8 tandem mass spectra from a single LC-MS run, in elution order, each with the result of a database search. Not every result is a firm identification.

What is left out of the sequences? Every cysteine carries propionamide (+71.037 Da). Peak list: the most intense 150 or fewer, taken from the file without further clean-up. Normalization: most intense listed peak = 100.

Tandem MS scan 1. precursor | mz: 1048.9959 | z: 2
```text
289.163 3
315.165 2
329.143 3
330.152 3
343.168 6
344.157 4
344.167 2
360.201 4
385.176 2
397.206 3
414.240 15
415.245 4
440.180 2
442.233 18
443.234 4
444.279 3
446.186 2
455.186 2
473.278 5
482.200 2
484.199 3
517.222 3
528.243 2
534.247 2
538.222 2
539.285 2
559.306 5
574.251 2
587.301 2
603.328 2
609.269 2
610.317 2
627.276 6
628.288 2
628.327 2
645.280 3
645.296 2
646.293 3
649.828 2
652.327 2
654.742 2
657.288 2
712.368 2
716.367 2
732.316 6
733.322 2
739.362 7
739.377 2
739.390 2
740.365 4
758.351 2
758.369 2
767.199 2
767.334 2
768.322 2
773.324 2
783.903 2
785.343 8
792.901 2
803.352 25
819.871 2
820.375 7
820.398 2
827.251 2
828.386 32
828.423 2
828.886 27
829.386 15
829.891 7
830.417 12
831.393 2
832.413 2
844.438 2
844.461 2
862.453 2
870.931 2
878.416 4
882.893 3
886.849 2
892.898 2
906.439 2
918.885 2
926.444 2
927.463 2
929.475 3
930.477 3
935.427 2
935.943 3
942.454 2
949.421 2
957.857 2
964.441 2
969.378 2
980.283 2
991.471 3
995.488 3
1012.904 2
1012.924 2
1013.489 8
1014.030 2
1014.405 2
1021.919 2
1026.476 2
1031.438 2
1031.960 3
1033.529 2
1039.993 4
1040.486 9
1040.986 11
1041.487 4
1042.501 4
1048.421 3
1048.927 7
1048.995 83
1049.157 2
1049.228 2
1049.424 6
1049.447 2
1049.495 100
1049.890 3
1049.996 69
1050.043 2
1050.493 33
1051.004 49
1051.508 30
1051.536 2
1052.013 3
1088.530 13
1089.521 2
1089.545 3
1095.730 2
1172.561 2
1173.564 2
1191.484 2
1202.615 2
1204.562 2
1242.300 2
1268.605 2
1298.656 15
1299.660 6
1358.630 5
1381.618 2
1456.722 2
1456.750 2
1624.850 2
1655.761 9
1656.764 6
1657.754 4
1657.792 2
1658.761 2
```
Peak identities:
| m/z | ion |
|---|---|
| 289.163 | y(2) +NR |
| 360.201 | y(3) +A |
| 473.278 | y(4) +L |
| 716.367 | y(6) +NE |
| 830.417 | y(7) +N |
| 929.475 | y(8) +V |
| 1172.561 | y(10) +NE |
| 1358.630 | y(12) +GE |
| 1655.761 | y(15) +PAE |
| 828.386 | y(15)++ |
| 935.427 | y(17)++ +N[Deamidated]V |
| 343.168 | b(3) +INN[Deamidated] |
| 442.233 | b(4) +V |
| 539.285 | b(5) +P |
| 610.317 | b(6) +A |
| 739.362 | b(7) +E |
| 1381.618 | b(13) |
| 819.871 | y(15)-NH3++ |
| 926.444 | y(17)-H2O++ |
| 315.165 | a(3) |
| 1039.993 | parent-H2O++ |
| 1040.486 | parent-NH3++ |
| 1048.995 | parent++ |
| 329.143 | internal NN[Deamidated]V |
| 397.206 | internal VPAE |
| 443.234 | b(4) M+1 |
| 740.365 | b(7) M+1 |
| 828.886 | y(15)++ M+1 |
| 829.386 | y(15)++ M+2 |
| 829.891 | y(15)++ M+3 |
| 930.477 | y(8) M+1 |
| 1040.986 | parent-NH3++ M+1 |
| 1041.487 | parent-NH3++ M+2 |
| 1173.564 | y(10) M+1 |
| 1656.764 | y(15) M+1 |
| 1657.754 | y(15) M+2 |
| 1658.761 | y(15) M+3 |
What it could be:
#1 INN[Deamidated]VPAEGENEVNNELANR (tentative)
#2 IN[Deamidated]NVPAEGENEVNNELANR (tentative)
The peaks do not settle the modification site.

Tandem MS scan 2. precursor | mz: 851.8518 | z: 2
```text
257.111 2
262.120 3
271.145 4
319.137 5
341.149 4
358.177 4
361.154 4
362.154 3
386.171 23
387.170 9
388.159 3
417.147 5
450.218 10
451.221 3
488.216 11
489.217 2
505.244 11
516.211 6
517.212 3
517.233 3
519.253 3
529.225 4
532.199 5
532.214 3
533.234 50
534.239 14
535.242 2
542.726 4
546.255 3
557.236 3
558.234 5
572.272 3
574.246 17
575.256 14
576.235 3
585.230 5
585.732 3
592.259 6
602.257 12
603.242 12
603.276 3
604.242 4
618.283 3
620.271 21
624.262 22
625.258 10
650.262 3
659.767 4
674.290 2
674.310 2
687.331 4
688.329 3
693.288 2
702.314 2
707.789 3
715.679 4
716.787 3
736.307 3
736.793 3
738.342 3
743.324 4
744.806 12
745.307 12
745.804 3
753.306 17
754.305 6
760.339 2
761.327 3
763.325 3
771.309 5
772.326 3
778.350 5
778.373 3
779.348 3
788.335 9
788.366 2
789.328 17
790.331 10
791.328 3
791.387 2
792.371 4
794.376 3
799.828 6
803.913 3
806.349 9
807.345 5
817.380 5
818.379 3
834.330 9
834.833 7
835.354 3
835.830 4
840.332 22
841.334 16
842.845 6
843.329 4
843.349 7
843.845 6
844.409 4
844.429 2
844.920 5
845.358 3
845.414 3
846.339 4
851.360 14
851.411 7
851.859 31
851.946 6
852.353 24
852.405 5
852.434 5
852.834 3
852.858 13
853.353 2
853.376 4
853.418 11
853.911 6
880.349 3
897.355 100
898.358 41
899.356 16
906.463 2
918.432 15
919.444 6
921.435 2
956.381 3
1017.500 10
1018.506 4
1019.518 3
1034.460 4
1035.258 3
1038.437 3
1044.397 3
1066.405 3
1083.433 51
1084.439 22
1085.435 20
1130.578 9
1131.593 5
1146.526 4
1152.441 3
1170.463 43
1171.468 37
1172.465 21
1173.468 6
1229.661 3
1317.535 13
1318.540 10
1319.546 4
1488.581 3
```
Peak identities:
| m/z | ion |
|---|---|
| 450.218 | y(3) +CTR |
| 624.262 | y(4) +C |
| 753.306 | y(5) +E |
| 840.332 | y(6) +S |
| 897.355 | y(7) +G |
| 1083.433 | y(8) +W |
| 1170.463 | y(9) +S |
| 1317.535 | y(10) +F |
| 1488.581 | y(12) +GN |
| 744.806 | y(12)++ |
| 386.171 | b(4) |
| 533.234 | b(5) +F |
| 620.271 | b(6) +S |
| 806.349 | b(7) +W |
| 1066.405 | y(8)-NH3 |
| 1152.441 | y(9)-H2O |
| 650.262 | y(10)-H2O++ |
| 707.789 | y(11)-NH3++ |
| 516.211 | b(5)-NH3 |
| 602.257 | b(6)-H2O |
| 603.242 | b(6)-NH3 |
| 788.335 | b(7)-H2O |
| 789.328 | b(7)-NH3 |
| 845.358 | b(8)-H2O |
| 846.339 | b(8)-NH3 |
| 505.244 | a(5) |
| 778.350 | a(7) |
| 842.845 | parent-H2O++ |
| 843.329 | parent-NH3++ |
| 262.120 | internal NF |
| 451.221 | y(3) M+1 |
| 517.212 | b(5)-NH3 M+1 |
| 534.239 | b(5) M+1 |
| 535.242 | b(5) M+2 |
| 604.242 | b(6)-NH3 M+1 |
| 745.307 | y(12)++ M+1 |
| 745.804 | y(12)++ M+2 |
| 754.305 | y(5) M+1 |
| 779.348 | a(7) M+1 |
| 790.331 | b(7)-NH3 M+1 |
| 791.328 | b(7)-NH3 M+2 |
| 807.345 | b(7) M+1 |
| 841.334 | y(6) M+1 |
| 843.349 | parent-H2O++ M+1 |
| 843.845 | parent-H2O++ M+2 |
| 898.358 | y(7) M+1 |
| 899.356 | y(7) M+2 |
| 1084.439 | y(8) M+1 |
| 1085.435 | y(8) M+2 |
| 1171.468 | y(9) M+1 |
| 1172.465 | y(9) M+2 |
| 1173.468 | y(9) M+3 |
| 1318.540 | y(10) M+1 |
| 1319.546 | y(10) M+2 |
What it could be:
#1 DVGNFSWGSECCTR (confident)

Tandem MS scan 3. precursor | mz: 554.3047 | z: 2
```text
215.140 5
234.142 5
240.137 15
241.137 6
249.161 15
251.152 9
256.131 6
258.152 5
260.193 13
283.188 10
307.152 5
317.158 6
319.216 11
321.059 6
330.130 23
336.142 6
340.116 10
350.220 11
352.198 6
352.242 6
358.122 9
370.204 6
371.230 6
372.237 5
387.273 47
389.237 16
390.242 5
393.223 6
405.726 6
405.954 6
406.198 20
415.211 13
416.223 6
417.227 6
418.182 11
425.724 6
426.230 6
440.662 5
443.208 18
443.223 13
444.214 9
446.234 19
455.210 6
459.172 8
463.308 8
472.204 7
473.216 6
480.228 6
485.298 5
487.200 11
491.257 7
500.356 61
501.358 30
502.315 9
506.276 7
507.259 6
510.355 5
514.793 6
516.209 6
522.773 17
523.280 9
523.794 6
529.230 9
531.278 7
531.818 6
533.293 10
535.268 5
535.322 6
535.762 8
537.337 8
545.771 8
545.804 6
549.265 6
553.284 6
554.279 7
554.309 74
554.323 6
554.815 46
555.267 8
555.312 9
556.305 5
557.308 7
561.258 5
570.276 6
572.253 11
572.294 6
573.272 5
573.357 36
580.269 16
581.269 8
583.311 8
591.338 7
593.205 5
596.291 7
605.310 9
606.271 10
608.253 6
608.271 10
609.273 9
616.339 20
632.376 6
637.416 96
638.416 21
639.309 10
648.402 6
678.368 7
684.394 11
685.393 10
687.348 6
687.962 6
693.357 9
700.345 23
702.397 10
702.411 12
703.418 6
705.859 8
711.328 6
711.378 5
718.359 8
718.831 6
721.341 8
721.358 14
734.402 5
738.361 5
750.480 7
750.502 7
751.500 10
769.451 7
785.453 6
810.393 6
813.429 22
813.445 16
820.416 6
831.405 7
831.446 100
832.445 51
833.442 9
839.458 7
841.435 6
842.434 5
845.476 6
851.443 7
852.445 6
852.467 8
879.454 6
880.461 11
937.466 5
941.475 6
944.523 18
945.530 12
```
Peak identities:
| m/z | ion |
|---|---|
| 260.193 | y(2) +KL |
| 389.237 | y(3) +E |
| 502.315 | y(4) +I |
| 573.357 | y(5) +A |
| 702.397 | y(6) +E |
| 831.446 | y(7) +E |
| 416.223 | y(7)++ |
| 944.523 | y(8) +I |
| 406.198 | b(3) +YIE |
| 606.271 | b(5) +EA |
| 371.230 | y(3)-H2O |
| 485.298 | y(4)-NH3 |
| 684.394 | y(6)-H2O |
| 813.429 | y(7)-H2O |
| 249.161 | a(2) |
| 443.208 | internal IEEA |
| 390.242 | y(3) M+1 |
| 444.214 | internal IEEA M+1 |
| 832.445 | y(7) M+1 |
| 833.442 | y(7) M+2 |
| 945.530 | y(8) M+1 |
What it could be:
#1 YIEEAIEKL (confident)

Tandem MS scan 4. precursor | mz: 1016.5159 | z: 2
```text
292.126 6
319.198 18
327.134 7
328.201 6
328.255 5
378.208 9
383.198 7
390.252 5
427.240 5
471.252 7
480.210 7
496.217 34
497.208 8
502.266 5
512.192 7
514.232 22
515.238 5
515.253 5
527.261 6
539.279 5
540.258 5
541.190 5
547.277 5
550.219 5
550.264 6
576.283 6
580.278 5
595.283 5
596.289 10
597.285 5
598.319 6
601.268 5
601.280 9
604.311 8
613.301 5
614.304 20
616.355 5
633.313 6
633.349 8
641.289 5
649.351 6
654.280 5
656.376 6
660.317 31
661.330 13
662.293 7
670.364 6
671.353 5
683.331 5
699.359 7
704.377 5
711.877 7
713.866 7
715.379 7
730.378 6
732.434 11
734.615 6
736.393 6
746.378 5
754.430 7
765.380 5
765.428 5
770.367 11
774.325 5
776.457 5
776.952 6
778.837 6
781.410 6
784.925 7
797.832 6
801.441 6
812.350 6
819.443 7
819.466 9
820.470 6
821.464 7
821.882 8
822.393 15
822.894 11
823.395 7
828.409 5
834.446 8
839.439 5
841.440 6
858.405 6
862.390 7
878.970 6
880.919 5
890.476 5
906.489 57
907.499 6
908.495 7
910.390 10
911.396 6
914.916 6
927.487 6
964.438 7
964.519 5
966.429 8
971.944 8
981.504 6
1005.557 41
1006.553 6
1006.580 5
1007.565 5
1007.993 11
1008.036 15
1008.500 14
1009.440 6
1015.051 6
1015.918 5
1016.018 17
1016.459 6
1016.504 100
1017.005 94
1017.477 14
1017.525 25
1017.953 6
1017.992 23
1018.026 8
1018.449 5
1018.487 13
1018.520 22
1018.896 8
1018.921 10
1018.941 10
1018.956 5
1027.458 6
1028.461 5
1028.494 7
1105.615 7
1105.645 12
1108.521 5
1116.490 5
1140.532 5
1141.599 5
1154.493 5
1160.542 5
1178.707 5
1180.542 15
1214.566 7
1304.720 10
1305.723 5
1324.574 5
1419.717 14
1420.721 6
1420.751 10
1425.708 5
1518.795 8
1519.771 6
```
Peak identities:
| m/z | ion |
|---|---|
| 319.198 | y(3) +ATK |
| 633.349 | y(6) +NTV |
| 732.434 | y(7) +V |
| 819.466 | y(8) +S |
| 906.489 | y(9) +S |
| 1005.557 | y(10) +V |
| 1304.720 | y(13) +EAV |
| 1419.717 | y(14) +S[Formyl] |
| 1518.795 | y(15) +V |
| 514.232 | b(5) |
| 613.301 | b(6) +V |
| 1027.458 | b(10) |
| 801.441 | y(8)-H2O |
| 878.970 | y(18)-H2O++ |
| 496.217 | b(5)-H2O |
| 497.208 | b(5)-NH3 |
| 595.283 | b(6)-H2O |
| 910.390 | b(9)-H2O |
| 1009.440 | b(10)-H2O |
| 1108.521 | b(11)-H2O |
| 1007.993 | parent-NH3++ |
| 515.238 | b(5) M+1 |
| 820.470 | y(8) M+1 |
| 907.499 | y(9) M+1 |
| 908.495 | y(9) M+2 |
| 911.396 | b(9)-H2O M+1 |
| 1006.553 | y(10) M+1 |
| 1007.565 | y(10) M+2 |
| 1008.500 | parent-NH3++ M+1 |
| 1028.461 | b(10) M+1 |
| 1305.723 | y(13) M+1 |
| 1420.721 | y(14) M+1 |
What it could be:
#1 EQANAVS[Formyl]EAVVSSVNTVATK (tentative)

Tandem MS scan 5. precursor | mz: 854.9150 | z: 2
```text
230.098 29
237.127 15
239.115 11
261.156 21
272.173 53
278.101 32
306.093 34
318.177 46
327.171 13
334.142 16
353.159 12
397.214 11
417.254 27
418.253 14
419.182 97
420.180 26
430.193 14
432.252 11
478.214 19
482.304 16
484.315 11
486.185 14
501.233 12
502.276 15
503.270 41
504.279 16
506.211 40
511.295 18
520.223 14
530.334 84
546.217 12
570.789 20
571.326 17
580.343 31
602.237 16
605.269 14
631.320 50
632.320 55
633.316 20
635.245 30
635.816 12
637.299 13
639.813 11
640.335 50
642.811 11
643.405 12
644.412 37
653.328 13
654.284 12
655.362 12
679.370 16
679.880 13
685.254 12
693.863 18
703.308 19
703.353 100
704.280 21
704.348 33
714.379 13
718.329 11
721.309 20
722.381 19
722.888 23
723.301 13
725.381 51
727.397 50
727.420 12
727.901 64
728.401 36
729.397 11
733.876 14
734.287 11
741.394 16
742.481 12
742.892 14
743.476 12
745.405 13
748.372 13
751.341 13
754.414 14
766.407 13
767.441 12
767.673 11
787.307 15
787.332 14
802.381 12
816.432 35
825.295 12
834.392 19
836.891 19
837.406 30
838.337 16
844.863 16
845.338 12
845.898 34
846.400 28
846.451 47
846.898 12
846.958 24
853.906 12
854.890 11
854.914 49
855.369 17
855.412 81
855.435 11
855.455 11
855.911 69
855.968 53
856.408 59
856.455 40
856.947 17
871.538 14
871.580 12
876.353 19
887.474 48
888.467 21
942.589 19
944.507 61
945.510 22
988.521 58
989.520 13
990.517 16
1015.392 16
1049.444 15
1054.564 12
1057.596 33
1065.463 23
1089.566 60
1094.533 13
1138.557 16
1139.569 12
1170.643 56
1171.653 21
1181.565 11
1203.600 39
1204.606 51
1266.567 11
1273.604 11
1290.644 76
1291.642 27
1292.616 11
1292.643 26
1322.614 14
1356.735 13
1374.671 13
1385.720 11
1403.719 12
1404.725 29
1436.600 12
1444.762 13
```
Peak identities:
| m/z | ion |
|---|---|
| 503.270 | y(4) |
| 632.320 | y(5) +E |
| 703.353 | y(6) +A |
| 816.432 | y(7) +I |
| 887.474 | y(8) +A |
| 988.521 | y(9) +T |
| 1089.566 | y(10) +T |
| 1203.600 | y(11) +N |
| 1290.644 | y(12) +S |
| 1403.719 | y(13) +L |
| 306.093 | b(2) +CM |
| 419.182 | b(3) +L |
| 506.211 | b(4) +S |
| 721.309 | b(6) +NT |
| 1273.604 | y(12)-NH3 |
| 1385.720 | y(13)-H2O |
| 693.863 | y(13)-NH3++ |
| 602.237 | b(5)-H2O |
| 704.280 | b(6)-NH3 |
| 876.353 | b(8)-NH3 |
| 278.101 | a(2) |
| 478.214 | a(4) |
| 845.898 | parent-H2O++ |
| 854.914 | parent++ |
| 846.400 | parent-H2O++ M+1 |
| 846.898 | parent-H2O++ M+2 |
| 855.412 | parent++ M+1 |
| 855.911 | parent++ M+2 |
| 856.408 | parent++ M+3 |
| 989.520 | y(9) M+1 |
| 990.517 | y(9) M+2 |
| 1204.606 | y(11) M+1 |
| 1291.642 | y(12) M+1 |
| 1292.643 | y(12) M+2 |
What it could be:
#1 CMLSNTTAIAEAWAR (confident)

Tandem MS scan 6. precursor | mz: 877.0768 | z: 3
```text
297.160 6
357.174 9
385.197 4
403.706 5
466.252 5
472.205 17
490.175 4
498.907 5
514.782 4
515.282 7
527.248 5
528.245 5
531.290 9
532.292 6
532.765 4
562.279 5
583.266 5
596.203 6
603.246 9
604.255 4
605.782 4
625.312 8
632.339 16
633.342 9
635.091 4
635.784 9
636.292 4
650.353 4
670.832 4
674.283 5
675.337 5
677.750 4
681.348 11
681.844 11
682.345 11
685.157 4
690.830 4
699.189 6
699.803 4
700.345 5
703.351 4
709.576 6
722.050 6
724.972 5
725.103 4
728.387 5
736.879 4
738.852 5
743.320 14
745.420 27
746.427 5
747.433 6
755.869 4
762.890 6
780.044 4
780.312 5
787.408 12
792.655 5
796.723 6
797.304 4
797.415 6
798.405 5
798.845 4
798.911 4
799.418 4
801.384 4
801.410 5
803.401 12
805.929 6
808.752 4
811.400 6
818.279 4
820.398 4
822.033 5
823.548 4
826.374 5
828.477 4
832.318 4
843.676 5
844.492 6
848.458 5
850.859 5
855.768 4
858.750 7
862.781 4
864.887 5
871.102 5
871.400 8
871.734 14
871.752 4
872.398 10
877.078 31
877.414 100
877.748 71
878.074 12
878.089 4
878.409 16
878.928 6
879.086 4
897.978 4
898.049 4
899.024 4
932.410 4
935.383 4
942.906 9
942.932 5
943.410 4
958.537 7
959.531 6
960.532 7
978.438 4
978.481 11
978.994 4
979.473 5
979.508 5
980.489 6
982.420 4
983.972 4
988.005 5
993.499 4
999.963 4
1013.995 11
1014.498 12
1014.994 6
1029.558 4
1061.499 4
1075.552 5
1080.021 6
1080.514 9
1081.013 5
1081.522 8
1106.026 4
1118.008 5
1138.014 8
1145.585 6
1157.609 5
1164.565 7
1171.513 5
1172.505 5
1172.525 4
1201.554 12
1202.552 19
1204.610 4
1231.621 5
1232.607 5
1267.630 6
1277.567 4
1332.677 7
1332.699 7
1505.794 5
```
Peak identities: no ion series assigned
What it could be: none found

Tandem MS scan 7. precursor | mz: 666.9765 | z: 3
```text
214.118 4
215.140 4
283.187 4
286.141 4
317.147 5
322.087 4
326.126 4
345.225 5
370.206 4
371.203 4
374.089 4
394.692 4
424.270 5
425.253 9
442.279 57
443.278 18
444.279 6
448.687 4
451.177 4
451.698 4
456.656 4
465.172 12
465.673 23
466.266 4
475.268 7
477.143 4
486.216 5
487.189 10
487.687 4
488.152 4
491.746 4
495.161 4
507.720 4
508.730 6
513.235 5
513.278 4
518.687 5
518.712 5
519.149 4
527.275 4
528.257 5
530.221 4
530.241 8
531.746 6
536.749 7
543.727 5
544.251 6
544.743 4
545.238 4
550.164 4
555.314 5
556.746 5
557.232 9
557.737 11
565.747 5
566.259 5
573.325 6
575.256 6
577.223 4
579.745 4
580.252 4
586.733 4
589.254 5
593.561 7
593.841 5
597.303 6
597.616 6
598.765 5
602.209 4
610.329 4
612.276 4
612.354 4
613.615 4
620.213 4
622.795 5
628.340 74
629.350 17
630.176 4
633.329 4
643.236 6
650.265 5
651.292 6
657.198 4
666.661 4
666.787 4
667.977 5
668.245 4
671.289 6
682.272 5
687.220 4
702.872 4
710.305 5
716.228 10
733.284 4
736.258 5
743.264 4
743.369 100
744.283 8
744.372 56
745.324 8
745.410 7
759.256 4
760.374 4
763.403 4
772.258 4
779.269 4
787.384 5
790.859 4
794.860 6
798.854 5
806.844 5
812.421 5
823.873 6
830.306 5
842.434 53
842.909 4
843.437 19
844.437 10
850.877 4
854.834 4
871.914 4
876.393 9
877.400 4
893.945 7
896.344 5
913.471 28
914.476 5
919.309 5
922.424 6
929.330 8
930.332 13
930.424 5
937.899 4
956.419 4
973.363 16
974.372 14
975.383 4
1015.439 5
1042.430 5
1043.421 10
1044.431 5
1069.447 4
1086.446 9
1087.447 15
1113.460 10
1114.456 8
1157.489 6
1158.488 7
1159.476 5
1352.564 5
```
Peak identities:
| m/z | ion |
|---|---|
| 345.225 | y(3) +LGR |
| 442.279 | y(4) +P |
| 628.340 | y(6) +GE |
| 743.369 | y(7) +D |
| 842.434 | y(8) +V |
| 913.471 | y(9) +A |
| 671.289 | y(12)++ +FD[Cation:Fe]I |
| 214.118 | b(2) +VN |
| 973.363 | b(8) |
| 1086.446 | b(9) +I |
| 1157.489 | b(10) +A |
| 424.270 | y(4)-H2O |
| 425.253 | y(4)-NH3 |
| 610.329 | y(6)-H2O |
| 286.141 | internal AVD |
| 443.278 | y(4) M+1 |
| 444.279 | y(4) M+2 |
| 744.372 | y(7) M+1 |
| 843.437 | y(8) M+1 |
| 844.437 | y(8) M+2 |
| 914.476 | y(9) M+1 |
| 974.372 | b(8) M+1 |
| 975.383 | b(8) M+2 |
| 1158.488 | b(10) M+1 |
What it could be:
#1 VNPTVFFDIAVDGEPLGR and an iron(III) ion in place of three protons (+52.911 Da), position not fixed by the fragments (fairly confident)

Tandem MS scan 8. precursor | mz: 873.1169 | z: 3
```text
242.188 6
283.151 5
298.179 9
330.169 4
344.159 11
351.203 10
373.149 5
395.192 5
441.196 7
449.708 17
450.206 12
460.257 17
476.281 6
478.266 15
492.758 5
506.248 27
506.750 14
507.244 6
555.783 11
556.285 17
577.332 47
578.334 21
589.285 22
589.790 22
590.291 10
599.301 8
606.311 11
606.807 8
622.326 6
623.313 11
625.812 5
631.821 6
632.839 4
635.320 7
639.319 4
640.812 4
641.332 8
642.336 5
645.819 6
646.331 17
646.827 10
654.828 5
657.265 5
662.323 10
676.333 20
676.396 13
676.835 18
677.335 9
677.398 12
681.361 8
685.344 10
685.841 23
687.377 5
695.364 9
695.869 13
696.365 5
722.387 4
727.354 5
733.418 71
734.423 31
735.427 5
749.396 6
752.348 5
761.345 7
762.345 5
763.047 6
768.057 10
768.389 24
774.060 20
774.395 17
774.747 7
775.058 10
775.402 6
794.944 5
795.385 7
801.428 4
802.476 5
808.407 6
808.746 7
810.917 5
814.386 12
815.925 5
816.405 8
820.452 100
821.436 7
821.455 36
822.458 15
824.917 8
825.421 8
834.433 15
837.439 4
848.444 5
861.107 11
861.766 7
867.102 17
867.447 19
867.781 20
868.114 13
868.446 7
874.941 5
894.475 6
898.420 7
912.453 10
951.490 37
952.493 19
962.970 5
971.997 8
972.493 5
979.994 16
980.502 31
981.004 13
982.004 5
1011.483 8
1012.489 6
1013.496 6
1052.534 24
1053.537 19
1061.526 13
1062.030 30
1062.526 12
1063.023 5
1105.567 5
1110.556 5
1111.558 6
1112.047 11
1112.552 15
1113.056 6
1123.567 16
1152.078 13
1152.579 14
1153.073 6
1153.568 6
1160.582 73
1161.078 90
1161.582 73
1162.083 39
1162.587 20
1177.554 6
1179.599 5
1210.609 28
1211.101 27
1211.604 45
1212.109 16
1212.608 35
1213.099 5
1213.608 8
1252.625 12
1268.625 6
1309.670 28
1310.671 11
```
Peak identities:
| m/z | ion |
|---|---|
| 476.281 | y(4) |
| 577.332 | y(5) +T |
| 676.396 | y(6) +V |
| 733.418 | y(7) +G |
| 820.452 | y(8) +S |
| 951.490 | y(9) +M |
| 1052.534 | y(10) +T |
| 1123.567 | y(11) +A |
| 1210.609 | y(12) +S |
| 1309.670 | y(13) +V |
| 837.439 | y(16)++ +NHL |
| 979.994 | y(19)++ +GDL |
| 1061.526 | y(20)++ +Y |
| 1112.047 | y(21)++ +T |
| 1160.582 | y(22)++ +P |
| 774.060 | y(22)+++ |
| 1252.625 | y(24)++ +T[Dehydrated]T |
| 298.179 | b(3) +LT[Dehydrated]T |
| 654.828 | b(12)++ |
| 1105.567 | y(11)-H2O |
| 1152.078 | y(22)-NH3++ |
| 478.266 | b(5)-H2O |
| 641.332 | b(6)-H2O |
| 1177.554 | b(11)-H2O |
| 589.285 | b(11)-H2O++ |
| 645.819 | b(12)-H2O++ |
| 646.331 | b(12)-NH3++ |
| 695.364 | b(13)-H2O++ |
| 824.917 | b(16)-H2O++ |
| 962.970 | b(19)-NH3++ |
| 867.102 | parent-H2O+++ |
| 578.334 | y(5) M+1 |
| 589.790 | b(11)-H2O++ M+1 |
| 590.291 | b(11)-H2O++ M+2 |
| 642.336 | b(6)-H2O M+1 |
| 646.827 | b(12)-NH3++ M+1 |
| 695.869 | b(13)-H2O++ M+1 |
| 696.365 | b(13)-H2O++ M+2 |
| 734.423 | y(7) M+1 |
| 735.427 | y(7) M+2 |
| 774.395 | y(22)+++ M+1 |
| 821.455 | y(8) M+1 |
| 822.458 | y(8) M+2 |
| 825.421 | b(16)-H2O++ M+1 |
| 952.493 | y(9) M+1 |
| 980.502 | y(19)++ M+1 |
| 981.004 | y(19)++ M+2 |
| 1053.537 | y(10) M+1 |
| 1062.030 | y(20)++ M+1 |
| 1062.526 | y(20)++ M+2 |
| 1063.023 | y(20)++ M+3 |
| 1112.552 | y(21)++ M+1 |
| 1113.056 | y(21)++ M+2 |
| 1152.579 | y(22)-NH3++ M+1 |
| 1153.073 | y(22)-NH3++ M+2 |
| 1153.568 | y(22)-NH3++ M+3 |
| 1161.078 | y(22)++ M+1 |
| 1161.582 | y(22)++ M+2 |
| 1162.083 | y(22)++ M+3 |
| 1310.671 | y(13) M+1 |
What it could be:
#1 LT[Dehydrated]TPTYGDLNHLVSATMSGVTTSLR (tentative)
#2 LTT[Dehydrated]PTYGDLNHLVSATMSGVTTSLR (tentative)
The peaks do not settle the modification site.

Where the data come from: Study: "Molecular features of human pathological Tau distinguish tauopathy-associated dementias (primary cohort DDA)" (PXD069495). The sample is from Homo sapiens. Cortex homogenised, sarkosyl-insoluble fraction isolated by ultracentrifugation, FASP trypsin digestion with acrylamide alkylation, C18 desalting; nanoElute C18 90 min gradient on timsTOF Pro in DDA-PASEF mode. Protease used: trypsin. The peptides were measured on timsTOF Pro.